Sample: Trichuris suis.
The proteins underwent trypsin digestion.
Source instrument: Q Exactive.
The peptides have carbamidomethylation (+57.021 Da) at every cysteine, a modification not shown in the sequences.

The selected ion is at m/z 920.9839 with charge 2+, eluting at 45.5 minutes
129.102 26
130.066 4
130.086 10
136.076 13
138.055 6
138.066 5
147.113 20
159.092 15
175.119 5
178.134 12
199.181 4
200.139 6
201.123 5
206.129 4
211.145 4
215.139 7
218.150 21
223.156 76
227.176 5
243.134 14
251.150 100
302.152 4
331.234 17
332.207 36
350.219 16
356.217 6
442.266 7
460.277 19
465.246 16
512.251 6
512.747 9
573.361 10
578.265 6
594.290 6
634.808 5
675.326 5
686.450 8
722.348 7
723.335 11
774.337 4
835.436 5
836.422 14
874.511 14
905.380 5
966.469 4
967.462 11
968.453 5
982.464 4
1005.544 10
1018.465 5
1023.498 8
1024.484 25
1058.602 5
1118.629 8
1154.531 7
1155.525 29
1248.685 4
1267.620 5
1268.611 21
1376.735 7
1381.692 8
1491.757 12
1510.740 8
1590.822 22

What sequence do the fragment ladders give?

At charge 2+, a precursor m/z of 920.9839 gives a neutral mass of 1839.953 Da.

y ladder (C-terminus first), start = water + proton (19.018):
y1 147.113: +128.095 = K
y2 218.150: +71.037 = A
y3 331.234: +113.084 = L/I
y4 460.277: +129.043 = E
y5 573.361: +113.084 = L/I
y6 686.450: +113.089 = L/I
y8 874.511: +188.061 = possibly G + M, or S + T
y9 1005.544: +131.033 = M
y10 1118.629: +113.085 = L/I
y ion 1491.757: +373.128 = a gap, left open
y ion 1590.822: +99.065 = V
From the last y ion to the intact peptide (MH+): 250.14 = possibly H + L/I

For the b series, read from the N-terminus and start from a proton (1.007):
b2 251.150: +250.143 = possibly H + L/I
b3 350.219: +99.069 = V
b4 465.246: +115.027 = D
b5 594.290: +129.044 = a mass that would fit E
b6 723.335: +129.045 = E
b7 836.422: +113.087 = L/I
b8 967.462: +131.040 = M
b9 1024.484: +57.022 = G
b10 1155.525: +131.041 = M
b11 1268.611: +113.086 = L/I
b12 1381.692: +113.081 = L/I
b13 1510.740: +129.048 = E
Difference between MH+ less water and the last b ion: 312.21 = a mass that would fit R + R

Combined: <250.143>VD<129.044>ELMGMLLELAK. These steps give only the mass of each gap. I and L are not distinguished.

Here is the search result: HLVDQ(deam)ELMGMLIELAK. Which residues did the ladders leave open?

250.143 = HL (calculated 250.143)
129.044 = Q(deam) (calculated 129.043)
Calculated mass 1839.947 Da; observed 1839.953 Da.

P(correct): 99%
Fragment ions: y1 at 147.113 | y2 at 218.150 | y3 at 331.234 | y4 at 460.277 | y5 at 573.361 | y6 at 686.450 | y8 at 874.511 | y9 at 1005.544 | y10 at 1118.629 | y12 at 1376.735 | y13 at 1491.757 | y14 at 1590.822 | b2 at 251.150 | b3 at 350.219 | b4 at 465.246 | b5 at 594.290 | b6 at 723.335 | b7 at 836.422 | b8 at 967.462 | b9 at 1024.484 | b9^2+ at 512.747 | b10 at 1155.525 | b10^2+ at 578.265 | b11 at 1268.611 | b11^2+ at 634.808 | b12 at 1381.692 | b13 at 1510.740 | y1-H2O at 129.102 | y1-NH3 at 130.086 | y2-H2O at 200.139 | y2-NH3 at 201.123 | y4-H2O at 442.266 | b3-H2O at 332.207 | a2 at 223.156 | internal-LI-CO at 199.181 | internal-EL-CO at 215.139 | internal-LI at 227.176 | internal-EL at 243.134 | internal-LIE at 356.217